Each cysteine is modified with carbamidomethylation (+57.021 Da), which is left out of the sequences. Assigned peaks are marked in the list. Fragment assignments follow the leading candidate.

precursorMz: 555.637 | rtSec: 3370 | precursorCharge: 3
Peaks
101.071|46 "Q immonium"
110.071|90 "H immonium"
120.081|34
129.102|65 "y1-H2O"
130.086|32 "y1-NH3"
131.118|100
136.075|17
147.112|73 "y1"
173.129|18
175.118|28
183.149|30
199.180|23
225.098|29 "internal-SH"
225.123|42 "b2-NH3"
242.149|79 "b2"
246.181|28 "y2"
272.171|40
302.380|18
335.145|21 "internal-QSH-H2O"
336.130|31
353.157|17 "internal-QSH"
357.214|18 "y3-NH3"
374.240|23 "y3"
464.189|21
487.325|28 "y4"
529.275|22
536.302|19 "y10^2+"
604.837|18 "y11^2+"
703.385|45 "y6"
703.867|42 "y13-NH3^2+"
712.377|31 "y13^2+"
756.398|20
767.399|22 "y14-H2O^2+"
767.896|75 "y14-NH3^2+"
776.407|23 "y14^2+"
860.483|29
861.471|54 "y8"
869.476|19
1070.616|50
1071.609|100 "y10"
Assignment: LQQSHPLSASQ(deam)IQVK
Chance of being right: 95%
Next best: none
Molecular formula: C72H121N21O24
Matched intensity: 67%
Protein's organism: Mus musculus
Order not fixed by the main ion series: Q3-S4, P6-L7, S8-A9, S10-Q11

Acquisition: Species in the dataset: Mus musculus and Rattus norvegicus. Experimental condition: material: brain membrane fraction; treatment: none (input membranes); method: Q Exactive HF-X, HCD top25. Proteins were subjected to digestion with trypsin. Fragmentation | HCD.